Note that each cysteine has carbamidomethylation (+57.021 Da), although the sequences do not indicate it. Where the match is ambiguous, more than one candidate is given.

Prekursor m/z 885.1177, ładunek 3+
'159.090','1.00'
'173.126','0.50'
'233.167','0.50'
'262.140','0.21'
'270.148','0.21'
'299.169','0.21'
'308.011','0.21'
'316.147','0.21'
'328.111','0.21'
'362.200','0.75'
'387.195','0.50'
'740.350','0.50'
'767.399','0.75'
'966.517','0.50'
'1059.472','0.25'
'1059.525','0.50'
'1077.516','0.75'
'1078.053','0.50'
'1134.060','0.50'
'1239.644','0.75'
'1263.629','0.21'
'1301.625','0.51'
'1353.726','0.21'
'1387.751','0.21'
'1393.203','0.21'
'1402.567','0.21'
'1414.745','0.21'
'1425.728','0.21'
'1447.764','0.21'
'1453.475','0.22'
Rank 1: SIWLPGSEVGNVLIEEYYELTNK (fairly confident)
Theoretical neutral mass: 2652.3323 Da; Error: -0.4 ppm; Matched intensity: 56%; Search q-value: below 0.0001; Residues whose order the peaks leave open: S1-W3, P5-V12, I14-E15, E16-Y17, Y18-L20, T21-K23
What each peak is: 362.20 y3 | 767.40 y6 | 1059.47 y8 | 1301.63 y10 | 1077.52 y19^2 | 1134.06 y20^2 | 387.20 b3 | 1239.64 b12 | 1447.76 b14-H2O | 173.13 a2 | 316.15 internal SEV | 159.09 immonium W

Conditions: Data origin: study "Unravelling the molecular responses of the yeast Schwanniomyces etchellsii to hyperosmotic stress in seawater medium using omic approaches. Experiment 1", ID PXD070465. Sample conditions: organism: Schwanniomyces etchellsii; strain: CECT 11406; material: yeast cells. The proteins underwent trypsin digestion. The instrument in this experiment was TripleTOF 6600+.